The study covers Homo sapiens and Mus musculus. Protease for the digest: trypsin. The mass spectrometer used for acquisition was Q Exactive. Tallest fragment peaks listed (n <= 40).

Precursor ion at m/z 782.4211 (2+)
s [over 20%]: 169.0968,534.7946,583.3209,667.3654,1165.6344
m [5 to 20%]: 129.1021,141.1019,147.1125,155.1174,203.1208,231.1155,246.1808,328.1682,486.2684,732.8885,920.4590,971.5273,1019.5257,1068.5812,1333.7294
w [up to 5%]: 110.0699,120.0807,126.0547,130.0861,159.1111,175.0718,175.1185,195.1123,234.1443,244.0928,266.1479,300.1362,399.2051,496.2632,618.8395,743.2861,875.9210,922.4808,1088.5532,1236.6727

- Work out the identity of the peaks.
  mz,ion
147.1125,y1 +K
246.1808,y2 +V
971.5273,y8
486.2684,y8 2+
1068.5812,y9 +P
534.7946,y9 2+
1165.6344,y10 +P
583.3209,y10 2+
1236.6727,y11 +A
618.8395,y11 2+
1333.7294,y12 +P
667.3654,y12 2+
732.8885,y13 2+ +M
231.1155,b2 +VM
328.1682,b3 +P
399.2051,b4 +A
496.2632,b5 +P
129.1021,y1-H2O
130.0861,y1-NH3
203.1208,a2
141.1019,PA-CO internal
169.0968,PA internal
195.1123,PP internal
244.0928,EN internal
266.1479,PAP internal
300.1362,MPA internal

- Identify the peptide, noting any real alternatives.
  VMPAPPPKENAWVK
Confidence: firm, 99%
Next best: none

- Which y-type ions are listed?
  y1, y2, y8, y9, y10, y11, y12 and y13.

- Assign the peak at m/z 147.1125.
  At m/z 147.1125: y1, corresponding to the last residue (K), charge 1+.